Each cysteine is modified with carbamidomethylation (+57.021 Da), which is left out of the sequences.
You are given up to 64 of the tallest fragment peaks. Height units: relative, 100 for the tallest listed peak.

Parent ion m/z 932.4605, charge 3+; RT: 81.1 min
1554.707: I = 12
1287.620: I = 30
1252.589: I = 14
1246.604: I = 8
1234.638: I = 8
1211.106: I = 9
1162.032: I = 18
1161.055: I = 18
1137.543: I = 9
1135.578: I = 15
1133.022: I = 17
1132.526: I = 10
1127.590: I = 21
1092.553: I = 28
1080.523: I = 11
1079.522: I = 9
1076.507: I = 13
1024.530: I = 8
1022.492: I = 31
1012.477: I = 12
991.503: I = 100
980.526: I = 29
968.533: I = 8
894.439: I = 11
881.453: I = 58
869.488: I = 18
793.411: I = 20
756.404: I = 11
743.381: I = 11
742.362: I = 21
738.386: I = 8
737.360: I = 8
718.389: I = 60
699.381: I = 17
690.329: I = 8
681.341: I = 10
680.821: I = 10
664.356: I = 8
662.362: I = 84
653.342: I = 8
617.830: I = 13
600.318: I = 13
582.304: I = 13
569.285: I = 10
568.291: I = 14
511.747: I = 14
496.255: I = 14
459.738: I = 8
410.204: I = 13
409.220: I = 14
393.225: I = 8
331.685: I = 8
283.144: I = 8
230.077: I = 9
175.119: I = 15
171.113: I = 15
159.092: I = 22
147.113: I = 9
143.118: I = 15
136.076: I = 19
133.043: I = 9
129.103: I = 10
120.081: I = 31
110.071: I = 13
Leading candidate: AGAWTLVGIVSWGSGTCTPTMPGVYAR
P(correct): 0.99
Other possibilities: none
Modified residues: only the fixed ones
Calculated mass: 2794.3571 Da
Matched intensity: 38%
Bonds covered: 12 of 26
Precursor neutral mass: 2794.360 Da
Order not shown by the fragments: A1-L6, V10-W12, G13-T16, P19-T20, P22-V24, Y25-A26
Interpreted peaks:
133.043 → immonium C(cam)
136.076 → immonium Y
159.092 → immonium W
175.119 → y1+
331.685 → y6++
409.220 → y3+
496.255 → y9++
582.304 → b6-H2O+
600.318 → b6+
662.362 → y6+
699.381 → b7+
756.404 → b8+
793.411 → y7+
869.488 → b9+
991.503 → y9+
1092.553 → y10+
1252.589 → y11+
1554.707 → y15+
Probable co-eluting peptide: YFAGNLASGGAAGATSLCFVYPLDFAR, charge 3, m/z 932.78; its peaks: y3+ 393.225, y6+ 718.389, b7+ 737.360, y7+ 881.453, y8+ 980.526, y9+ 1127.590, y10+ 1287.620

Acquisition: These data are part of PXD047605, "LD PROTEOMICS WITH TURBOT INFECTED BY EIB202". The biological material was derived from Scophthalmus maximus. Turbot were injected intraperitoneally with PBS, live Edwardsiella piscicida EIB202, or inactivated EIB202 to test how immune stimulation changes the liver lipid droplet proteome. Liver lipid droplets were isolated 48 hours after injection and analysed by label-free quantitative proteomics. Recorded for this sample: material: liver lipid droplets; time: 48 hours post-injection; treatment: PBS injection (control). The proteins were cleaved with trypsin. Spectra were acquired by HCD fragmentation; the instrument was Q Exactive HF.